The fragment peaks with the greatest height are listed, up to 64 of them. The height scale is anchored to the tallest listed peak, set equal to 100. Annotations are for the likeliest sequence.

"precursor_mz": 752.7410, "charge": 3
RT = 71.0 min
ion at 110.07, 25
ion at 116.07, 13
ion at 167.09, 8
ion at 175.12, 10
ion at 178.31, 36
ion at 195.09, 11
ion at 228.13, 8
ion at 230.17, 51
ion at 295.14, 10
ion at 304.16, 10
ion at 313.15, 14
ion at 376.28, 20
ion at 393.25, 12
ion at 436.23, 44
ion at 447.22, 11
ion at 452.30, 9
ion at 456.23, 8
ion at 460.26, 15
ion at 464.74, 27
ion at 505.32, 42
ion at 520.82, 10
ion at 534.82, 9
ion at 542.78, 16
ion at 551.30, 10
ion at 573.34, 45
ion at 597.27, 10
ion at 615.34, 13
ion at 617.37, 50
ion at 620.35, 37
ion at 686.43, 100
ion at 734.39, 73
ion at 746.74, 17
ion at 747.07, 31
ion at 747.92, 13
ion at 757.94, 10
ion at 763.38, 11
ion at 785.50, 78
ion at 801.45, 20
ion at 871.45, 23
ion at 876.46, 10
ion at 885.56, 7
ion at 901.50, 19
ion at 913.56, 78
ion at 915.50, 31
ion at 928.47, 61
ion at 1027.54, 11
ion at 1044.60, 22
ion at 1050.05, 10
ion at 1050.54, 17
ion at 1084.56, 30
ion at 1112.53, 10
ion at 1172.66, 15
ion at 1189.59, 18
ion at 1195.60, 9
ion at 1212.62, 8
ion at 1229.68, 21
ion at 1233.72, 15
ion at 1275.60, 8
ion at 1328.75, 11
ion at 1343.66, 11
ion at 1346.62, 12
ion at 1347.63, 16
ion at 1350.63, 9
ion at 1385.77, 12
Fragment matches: 376.28 (y1) | 505.32 (y2) | 620.35 (y3) | 734.39 (y4) | 871.45 (y5) | 436.23 (y5²⁺) | 928.47 (y6) | 464.74 (y6²⁺) | 1027.54 (y7) | 1084.56 (y8) | 542.78 (y8²⁺) | 1212.62 (y9) | 1343.66 (y10) | 460.26 (b2) | 573.34 (b3) | 686.43 (b4) | 785.50 (b5) | 913.56 (b6) | 1044.60 (b7) | 1172.66 (b8) | 1229.68 (b9) | 1328.75 (b10) | 1385.77 (b11) | 876.46 (b14²⁺) | 456.23 (y6-NH3²⁺) | 1195.60 (y9-NH3) | 885.56 (a6) | 746.74 (precursor-H2O³⁺) | 747.07 (precursor-NH3³⁺) | 167.09 (internal GH-CO) | 195.09 (internal GH) | 228.13 (internal VQ) | 110.07 (immonium H) | 230.17 (tag ion)
Peptide candidates: {"(tmt)-TELLVQMQGVGHNDEK(tmt)": "very strong"}
Formula: C91[13C]8H164N24[15N]2O31S
Mass error: +1.2 ppm
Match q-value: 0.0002
Protein match: Protein SUPPRESSOR OF K(+) TRANSPORT GROWTH DEFECT 1 (SKD1, Q9ZNT0)
Species: Arabidopsis thaliana
Order not shown by the fragments: T1-E2

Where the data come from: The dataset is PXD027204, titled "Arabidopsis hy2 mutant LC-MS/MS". The sample comes from Arabidopsis thaliana. Sample conditions: strain: Col-4; material: seedlings; genotype: wild type; medium: half-strength Murashige and Skoog, 1% sucrose, agar; fraction: 5. The protease here was trypsin. Instrument = Orbitrap Fusion Lumos; fragmentation = HCD.